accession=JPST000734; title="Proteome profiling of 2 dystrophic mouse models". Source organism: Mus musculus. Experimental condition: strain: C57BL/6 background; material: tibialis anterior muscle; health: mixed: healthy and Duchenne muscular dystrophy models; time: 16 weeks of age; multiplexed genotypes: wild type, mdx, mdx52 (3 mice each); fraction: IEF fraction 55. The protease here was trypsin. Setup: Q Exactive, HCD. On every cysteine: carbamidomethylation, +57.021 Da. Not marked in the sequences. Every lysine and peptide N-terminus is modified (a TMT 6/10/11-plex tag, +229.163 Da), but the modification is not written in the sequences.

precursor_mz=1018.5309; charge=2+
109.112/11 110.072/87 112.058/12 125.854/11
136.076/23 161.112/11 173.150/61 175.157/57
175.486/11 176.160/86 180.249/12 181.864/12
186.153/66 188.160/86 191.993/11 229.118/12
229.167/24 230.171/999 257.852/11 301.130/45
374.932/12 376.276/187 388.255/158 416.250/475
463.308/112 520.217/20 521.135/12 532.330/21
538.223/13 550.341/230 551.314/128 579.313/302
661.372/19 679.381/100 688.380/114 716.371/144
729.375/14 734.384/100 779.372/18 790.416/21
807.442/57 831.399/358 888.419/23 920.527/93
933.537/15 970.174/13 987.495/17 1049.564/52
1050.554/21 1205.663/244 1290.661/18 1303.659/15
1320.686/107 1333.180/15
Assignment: WYHN[Deamidated]GVELQESSK, probability 0.99
PTMs: deamidation on N4; Theoretical neutral mass: 2035.0417 Da; Bond coverage: 12 of 12; Order not fixed by the main ion series: none
Peaks accounted for: 110.072 imm H, 136.076 imm Y, 229.118 internal VE, 230.171 cleaved tag, 301.130 internal YH, 376.276 y1, 388.255 a1, 416.250 b1, 463.308 y2, 532.330 y3-H2O, 550.341 y3, 551.314 a2, 579.313 b2, 661.372 y4-H2O, 679.381 y4, 688.380 a3, 716.371 b3, 729.375 y11 2+, 790.416 y5-NH3, 807.442 y5, 831.399 b4, 888.419 b5, 920.527 y6, 987.495 b6, 1049.564 y7, 1205.663 y9, 1303.659 y10-NH3, 1320.686 y10